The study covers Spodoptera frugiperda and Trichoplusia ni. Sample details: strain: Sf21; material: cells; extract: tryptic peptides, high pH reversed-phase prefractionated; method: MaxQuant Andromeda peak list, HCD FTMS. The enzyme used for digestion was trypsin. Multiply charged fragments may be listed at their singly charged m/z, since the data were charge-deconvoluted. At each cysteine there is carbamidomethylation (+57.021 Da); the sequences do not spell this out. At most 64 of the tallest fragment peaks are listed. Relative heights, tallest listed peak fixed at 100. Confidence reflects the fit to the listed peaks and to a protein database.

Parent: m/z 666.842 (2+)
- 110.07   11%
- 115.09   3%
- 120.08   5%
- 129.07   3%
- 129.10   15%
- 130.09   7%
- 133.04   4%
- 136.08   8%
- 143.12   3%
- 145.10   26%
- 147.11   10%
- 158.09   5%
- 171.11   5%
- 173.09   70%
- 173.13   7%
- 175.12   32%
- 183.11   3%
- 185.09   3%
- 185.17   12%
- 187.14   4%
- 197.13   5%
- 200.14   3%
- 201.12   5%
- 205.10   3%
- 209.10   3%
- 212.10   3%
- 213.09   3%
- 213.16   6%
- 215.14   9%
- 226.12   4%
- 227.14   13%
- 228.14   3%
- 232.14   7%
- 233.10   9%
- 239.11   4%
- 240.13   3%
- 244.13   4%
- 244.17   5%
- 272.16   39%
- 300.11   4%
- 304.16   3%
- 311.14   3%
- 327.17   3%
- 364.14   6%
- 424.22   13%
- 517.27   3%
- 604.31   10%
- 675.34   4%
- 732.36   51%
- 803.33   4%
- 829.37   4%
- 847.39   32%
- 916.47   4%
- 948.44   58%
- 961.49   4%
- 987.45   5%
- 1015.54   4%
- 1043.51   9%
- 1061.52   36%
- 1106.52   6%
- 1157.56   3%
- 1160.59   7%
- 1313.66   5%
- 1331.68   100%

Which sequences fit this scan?
  TAVLTN[+0.9840]GASNVER (secure)

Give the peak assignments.
129.07 int. GA; 143.12 int. AV-CO; 145.10 a2; 158.09 y1-NH3; 171.11 int. AV; 173.09 b2; 175.12 y1; 185.17 int. VL-CO; 187.14 int. LT-CO; 197.13 int. LT-H2O; 213.16 int. VL; 215.14 int. LT; 244.17 a3; 272.16 b3; 304.16 y2; 517.27 y4; 604.31 y5; 675.34 y6; 732.36 y7; 847.39 y8; 948.44 y9; 1043.51 y10-H2O; 1061.52 y10; 1160.59 y11